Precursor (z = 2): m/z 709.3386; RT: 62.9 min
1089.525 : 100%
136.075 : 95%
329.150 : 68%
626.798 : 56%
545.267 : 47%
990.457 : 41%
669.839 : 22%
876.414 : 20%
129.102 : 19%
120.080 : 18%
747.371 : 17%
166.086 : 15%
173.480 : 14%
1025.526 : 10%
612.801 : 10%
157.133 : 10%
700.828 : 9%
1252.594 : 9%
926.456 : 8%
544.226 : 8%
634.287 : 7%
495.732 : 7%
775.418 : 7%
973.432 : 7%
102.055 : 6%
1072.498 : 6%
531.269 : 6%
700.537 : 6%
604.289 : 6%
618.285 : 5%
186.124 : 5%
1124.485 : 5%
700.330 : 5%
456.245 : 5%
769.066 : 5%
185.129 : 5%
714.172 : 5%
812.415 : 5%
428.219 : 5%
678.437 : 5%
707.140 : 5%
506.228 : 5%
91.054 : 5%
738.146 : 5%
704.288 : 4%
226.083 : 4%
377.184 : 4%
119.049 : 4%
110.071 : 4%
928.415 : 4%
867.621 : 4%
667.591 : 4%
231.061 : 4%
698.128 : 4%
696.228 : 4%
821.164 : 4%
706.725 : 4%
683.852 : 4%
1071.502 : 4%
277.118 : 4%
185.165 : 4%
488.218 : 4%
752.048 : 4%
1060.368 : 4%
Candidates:
#1 KTM[+15.9949]EQLENVYF (confidence 99%)
Chemical formula: C63H96N14O21S | Calculated mass: 1416.6595 Da | Precursor error: +2.2 ppm | Cleavages seen: 8 of 10 | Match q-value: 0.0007 | Protein match: Exocyst complex component 6 (EXOC6, Q8TAG9) | Protein's organism: Homo sapiens | Observed mass: 1416.663 Da | Order not fixed by the main ion series: K1-M3
Peak annotations: immonium E 102.055; immonium F 120.080; immonium Y 136.075; y1 166.086; y2 329.150; b3 377.184; y3 428.219; int LENV 456.245; b4-18 488.218; b8(2+) 495.732; b4 506.228; b9(2+) 545.267; b10-17(2+) 618.285; b10(2+) 626.798; b5 634.287; prec-18(2+) 700.330; prec-17(2+) 700.828; b6 747.371; b7-64 812.415; b7 876.414; b8-64 926.456; b8-17 973.432; b8 990.457; b9-64 1025.526; b9-17 1072.498; b9 1089.525; b10 1252.594

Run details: This sample is of Homo sapiens origin. The sample: run type: fraction series; strain: SK-N-MC expressing HLA-A*02:01; material: cells; health: Ewing sarcoma; treatment: interferon gamma; dose: 100 IU/mL; time: 24 h; extract: HLA class I peptides (bb7.2 immunoprecipitation); fraction: 5. The peptides were measured without protease digestion. Instrument: Orbitrap Fusion; fragmentation: HCD.